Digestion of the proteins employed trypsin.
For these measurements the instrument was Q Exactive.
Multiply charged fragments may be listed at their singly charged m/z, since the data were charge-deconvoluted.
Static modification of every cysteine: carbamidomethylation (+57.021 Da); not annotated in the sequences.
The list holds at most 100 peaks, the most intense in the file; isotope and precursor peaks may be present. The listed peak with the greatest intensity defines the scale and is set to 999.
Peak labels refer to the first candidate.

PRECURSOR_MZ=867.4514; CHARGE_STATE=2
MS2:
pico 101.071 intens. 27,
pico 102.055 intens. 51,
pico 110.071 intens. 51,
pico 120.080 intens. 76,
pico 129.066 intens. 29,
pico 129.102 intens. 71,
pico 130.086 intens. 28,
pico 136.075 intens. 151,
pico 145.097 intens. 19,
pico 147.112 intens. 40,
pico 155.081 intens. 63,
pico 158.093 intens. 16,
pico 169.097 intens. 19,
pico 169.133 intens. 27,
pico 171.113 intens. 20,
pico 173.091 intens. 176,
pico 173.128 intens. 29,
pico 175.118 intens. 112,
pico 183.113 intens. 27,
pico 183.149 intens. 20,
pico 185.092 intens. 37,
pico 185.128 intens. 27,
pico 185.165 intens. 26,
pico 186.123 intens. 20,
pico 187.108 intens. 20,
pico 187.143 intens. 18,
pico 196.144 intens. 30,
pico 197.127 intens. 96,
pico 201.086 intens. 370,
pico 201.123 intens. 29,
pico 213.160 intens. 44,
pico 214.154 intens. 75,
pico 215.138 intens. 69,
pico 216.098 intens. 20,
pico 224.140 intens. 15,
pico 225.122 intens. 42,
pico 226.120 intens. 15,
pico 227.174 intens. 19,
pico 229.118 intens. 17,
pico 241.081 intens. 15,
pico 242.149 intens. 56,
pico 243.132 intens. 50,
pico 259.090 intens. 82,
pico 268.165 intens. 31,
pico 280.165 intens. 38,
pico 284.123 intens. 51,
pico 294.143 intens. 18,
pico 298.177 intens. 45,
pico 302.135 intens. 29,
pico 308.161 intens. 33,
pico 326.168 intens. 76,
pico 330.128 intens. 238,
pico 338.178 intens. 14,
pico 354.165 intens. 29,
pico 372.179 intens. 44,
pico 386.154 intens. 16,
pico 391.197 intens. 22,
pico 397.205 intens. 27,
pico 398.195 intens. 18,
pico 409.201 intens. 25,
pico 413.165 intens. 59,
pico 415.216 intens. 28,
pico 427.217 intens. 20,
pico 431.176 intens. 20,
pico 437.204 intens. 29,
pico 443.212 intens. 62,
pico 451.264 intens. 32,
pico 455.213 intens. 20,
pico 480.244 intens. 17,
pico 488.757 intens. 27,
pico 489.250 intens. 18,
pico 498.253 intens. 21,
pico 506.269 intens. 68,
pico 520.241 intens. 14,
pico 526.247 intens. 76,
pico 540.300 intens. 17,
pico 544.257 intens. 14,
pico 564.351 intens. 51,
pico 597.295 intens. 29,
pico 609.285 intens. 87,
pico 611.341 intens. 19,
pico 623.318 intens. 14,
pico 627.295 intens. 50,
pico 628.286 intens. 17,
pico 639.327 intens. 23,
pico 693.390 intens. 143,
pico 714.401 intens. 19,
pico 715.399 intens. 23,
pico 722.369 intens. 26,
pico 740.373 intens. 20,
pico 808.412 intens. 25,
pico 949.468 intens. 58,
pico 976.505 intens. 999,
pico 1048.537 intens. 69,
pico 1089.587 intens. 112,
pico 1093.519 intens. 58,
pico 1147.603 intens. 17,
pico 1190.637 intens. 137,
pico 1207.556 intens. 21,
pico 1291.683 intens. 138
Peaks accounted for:
ion	m/z
y8	976.505
b2	201.086
b3	330.128
a2	173.091
Y immonium	136.075
y5	693.390
y11	1291.683
y10	1190.637
y9	1089.587
y1	175.118
internal LT-H2O	197.127
internal EE	259.090
b5-H2O	526.247
internal LT	215.138
b4	443.212
internal PADE	413.165
internal PAD	284.123
y4	564.351
E immonium	102.055
b6-H2O	627.295
internal EL	243.132
internal EL-H2O	225.122
y3	451.264
a3	302.135
a4	415.216
y8++	488.757
internal LPAD	397.205
y6	808.412
b7-H2O	740.373
internal PA	169.097
internal IL	227.174
internal LT-CO	187.143
y8-NH3++	480.244
y1-NH3	158.093
internal EE-H2O	241.081
b5	544.257
y2	338.178
Possible identities:
1) AEELTTLPADEILYR (secure)
Modifications: none; Theoretical neutral mass: 1732.8883 Da; Precursor error: -0.0 ppm; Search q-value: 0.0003; Measured neutral mass: 1732.888 Da; Order taken from the database: A1-E2, P8-A9